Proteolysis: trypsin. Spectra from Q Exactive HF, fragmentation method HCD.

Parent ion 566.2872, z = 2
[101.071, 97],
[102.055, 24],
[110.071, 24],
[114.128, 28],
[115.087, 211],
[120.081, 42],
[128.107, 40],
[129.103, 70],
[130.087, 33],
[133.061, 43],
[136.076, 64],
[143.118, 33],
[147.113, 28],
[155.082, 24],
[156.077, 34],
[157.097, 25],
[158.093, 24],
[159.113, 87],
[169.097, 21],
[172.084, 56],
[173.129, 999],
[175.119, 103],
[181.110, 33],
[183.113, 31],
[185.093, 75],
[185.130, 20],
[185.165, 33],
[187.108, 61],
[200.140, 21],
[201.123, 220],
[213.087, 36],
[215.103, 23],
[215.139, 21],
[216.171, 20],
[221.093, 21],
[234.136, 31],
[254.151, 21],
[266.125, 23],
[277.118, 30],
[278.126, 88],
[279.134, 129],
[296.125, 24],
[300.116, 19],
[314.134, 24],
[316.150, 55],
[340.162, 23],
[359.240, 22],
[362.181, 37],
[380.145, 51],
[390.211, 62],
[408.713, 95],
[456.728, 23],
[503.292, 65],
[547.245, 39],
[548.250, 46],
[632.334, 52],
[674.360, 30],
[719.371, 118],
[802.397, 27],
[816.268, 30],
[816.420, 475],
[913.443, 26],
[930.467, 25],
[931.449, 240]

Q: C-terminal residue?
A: It is arginine (R).

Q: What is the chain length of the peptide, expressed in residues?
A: Peptide length = 10 residues.

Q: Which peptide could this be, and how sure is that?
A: TVDPSELSQR
Confidence in the match: 99%

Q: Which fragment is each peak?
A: 101.071 immonium Q; 102.055 immonium E; 157.097 int. PS-28; 158.093 y1-17; 173.129 a2; 175.119 y1; 183.113 b2-18; 185.093 int. PS; 187.108 int. VD-28; 201.123 b2; 213.087 int. DP; 215.103 int. VD; 296.125 int. PSE-18; 300.116 int. DPS; 314.134 int. PSE; 316.150 b3; 390.211 y3; 408.713 y7^2; 503.292 y4; 632.334 y5; 719.371 y6; 816.420 y7; 913.443 y8-18; 931.449 y8

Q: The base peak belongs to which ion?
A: At m/z 173.129 the ion is a2, which denotes the first 2 residues (TV), charge 1+, minus CO.

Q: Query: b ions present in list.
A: b2 and b3.

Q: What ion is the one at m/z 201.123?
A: Ion: b2. m/z: 201.123. Corresponds to the first 2 residues (TV), charge 1+.

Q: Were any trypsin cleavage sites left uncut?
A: No missed cleavages.